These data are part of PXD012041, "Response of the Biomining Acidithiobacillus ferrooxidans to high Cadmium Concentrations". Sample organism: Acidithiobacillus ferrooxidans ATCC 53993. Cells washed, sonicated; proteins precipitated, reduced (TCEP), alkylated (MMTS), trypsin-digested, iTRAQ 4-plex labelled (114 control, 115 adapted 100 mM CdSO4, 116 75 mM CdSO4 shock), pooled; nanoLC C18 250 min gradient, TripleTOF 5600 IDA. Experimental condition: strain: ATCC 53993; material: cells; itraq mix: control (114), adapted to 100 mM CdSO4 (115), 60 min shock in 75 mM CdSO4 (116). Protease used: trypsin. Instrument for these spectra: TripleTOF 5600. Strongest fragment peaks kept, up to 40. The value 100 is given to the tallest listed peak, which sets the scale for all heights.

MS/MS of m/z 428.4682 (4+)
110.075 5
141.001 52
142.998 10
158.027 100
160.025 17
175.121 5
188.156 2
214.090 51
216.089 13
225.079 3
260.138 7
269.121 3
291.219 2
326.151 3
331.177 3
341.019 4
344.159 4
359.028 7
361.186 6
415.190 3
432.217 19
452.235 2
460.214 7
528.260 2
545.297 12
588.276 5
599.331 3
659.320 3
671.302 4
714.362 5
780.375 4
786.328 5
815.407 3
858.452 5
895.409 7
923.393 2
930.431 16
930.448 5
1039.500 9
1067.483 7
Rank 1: [iTRAQ4plex]-DAEQARDHVLAGER
Certainty: very high, 99%
Modifications: an iTRAQ 4-plex tag on the N-terminus
Formula: C67[13C]3H115N24[15N]O25
Error: -7.6 ppm
Backbone bonds with an ion: 12 of 13
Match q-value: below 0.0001
Protein: Chaperone SurA (surA, B7JA08)
Species: Acidithiobacillus ferrooxidans
Observed mass: 1709.844 Da
Residues whose order the peaks leave open: G12-E13
Fragment matches: 175.121 y_1 | 260.138 b_1 | 331.177 b_2 | 344.159 y_3-NH3 | 361.186 y_3 | 415.190 y_4-NH3 | 432.217 y_4 | 460.214 b_3 | 545.297 y_5 | 588.276 b_4 | 659.320 b_5 | 815.407 b_6 | 930.431 b_7 | 1039.500 a_8 | 1067.483 b_8